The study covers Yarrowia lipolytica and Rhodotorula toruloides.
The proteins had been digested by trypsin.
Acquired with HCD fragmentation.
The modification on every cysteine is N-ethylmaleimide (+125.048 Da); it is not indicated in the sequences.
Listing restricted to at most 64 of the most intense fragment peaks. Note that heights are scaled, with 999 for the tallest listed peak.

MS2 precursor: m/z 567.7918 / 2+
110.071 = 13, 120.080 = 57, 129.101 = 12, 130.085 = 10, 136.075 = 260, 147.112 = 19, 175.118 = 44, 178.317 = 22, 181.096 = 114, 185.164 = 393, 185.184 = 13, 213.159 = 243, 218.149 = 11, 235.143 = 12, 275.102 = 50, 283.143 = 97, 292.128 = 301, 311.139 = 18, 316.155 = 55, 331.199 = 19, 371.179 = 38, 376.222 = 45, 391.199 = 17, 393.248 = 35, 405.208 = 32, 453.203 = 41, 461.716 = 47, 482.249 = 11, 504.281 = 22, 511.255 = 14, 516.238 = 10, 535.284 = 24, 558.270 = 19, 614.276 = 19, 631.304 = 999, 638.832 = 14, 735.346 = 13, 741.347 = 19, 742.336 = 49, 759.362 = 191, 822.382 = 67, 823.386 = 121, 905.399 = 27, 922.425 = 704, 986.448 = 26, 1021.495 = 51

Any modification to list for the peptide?
None.

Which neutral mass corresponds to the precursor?
That works out to 1133.569 Da: (m/z − 1.00728) × 2.

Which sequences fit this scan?
  LVYQPETER (secure, 99%)

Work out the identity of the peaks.
ion	m/z
y1	175.118
y3	405.208
y5	631.304
y5^2	316.155
y6	759.362
y7	922.425
y7^2	461.716
y8	1021.495
y8^2	511.255
b2	213.159
b3	376.222
b4	504.281
y4-H2O	516.238
y5-NH3	614.276
y6-H2O	741.347
y6-NH3	742.336
y6-H2O^2	371.179
y7-NH3	905.399
y7-NH3^2	453.203
a2	185.164
YQ internal	292.128
VYQ internal	391.199
imm(Y)	136.075